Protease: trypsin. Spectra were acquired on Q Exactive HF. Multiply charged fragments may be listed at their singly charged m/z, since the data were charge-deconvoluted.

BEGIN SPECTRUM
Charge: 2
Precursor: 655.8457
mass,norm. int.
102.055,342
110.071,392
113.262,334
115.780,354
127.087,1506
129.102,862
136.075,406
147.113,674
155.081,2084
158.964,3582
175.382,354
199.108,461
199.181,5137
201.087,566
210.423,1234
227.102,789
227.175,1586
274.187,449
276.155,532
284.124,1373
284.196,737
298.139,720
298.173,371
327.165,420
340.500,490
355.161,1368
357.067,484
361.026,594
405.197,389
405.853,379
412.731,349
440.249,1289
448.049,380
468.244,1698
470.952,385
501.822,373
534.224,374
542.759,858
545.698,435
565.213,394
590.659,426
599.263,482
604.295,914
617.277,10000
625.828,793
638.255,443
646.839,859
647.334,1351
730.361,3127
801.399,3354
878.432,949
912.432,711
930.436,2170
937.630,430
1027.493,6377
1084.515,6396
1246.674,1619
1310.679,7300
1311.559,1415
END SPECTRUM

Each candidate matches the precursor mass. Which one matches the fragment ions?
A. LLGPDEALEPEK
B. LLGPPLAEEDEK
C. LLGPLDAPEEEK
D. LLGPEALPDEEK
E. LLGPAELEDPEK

D, namely LLGPEALPDEEK.

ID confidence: 0.99
Peak annotations: 617.28 is y5; 1310.68 is precursor; 1084.52 is y10; 1027.49 is y9; 199.18 is a2; 801.40 is y7; 730.36 is y6; 930.44 is y8; 155.08 is internal GP; 227.18 is b2; 127.09 is internal GP-CO; 284.12 is internal GPE; 355.16 is internal GPEA; 647.33 is precursor-NH3++; 129.10 is y1-H2O; 646.84 is precursor-H2O++; 542.76 is y10++; 227.10 is internal PE; 284.20 is b3; 298.14 is internal PEA; 912.43 is y8-H2O; 147.11 is y1; 201.09 is internal EA; 276.16 is y2; 599.26 is y5-H2O; 199.11 is internal PE-CO; 405.20 is y3; 102.06 is imm(E)